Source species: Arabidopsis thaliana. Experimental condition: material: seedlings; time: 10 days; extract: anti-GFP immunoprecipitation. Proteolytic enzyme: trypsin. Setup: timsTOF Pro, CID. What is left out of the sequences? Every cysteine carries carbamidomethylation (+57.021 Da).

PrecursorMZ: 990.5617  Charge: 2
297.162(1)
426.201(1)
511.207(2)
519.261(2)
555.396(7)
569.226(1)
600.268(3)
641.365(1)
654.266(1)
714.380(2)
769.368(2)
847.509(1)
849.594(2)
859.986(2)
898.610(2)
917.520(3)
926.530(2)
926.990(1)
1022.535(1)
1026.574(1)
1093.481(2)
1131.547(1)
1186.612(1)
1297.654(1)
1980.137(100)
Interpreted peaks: 555.396 is y5 | 898.610 is y8 +SKK | 600.268 is b6 | 1297.654 is b13 | 917.520 is b18++ | 1980.137 is precursor
What it could be:
  AQAEAEGKPAESKKPIVVK (strong, 90%)
Modifications: none
Chemical formula: C87H150N24O28
Monoisotopic mass: 1979.1051 Da
Precursor mass error: +1.9 ppm
Explained intensity: 81%
Bonds covered: 5 of 18
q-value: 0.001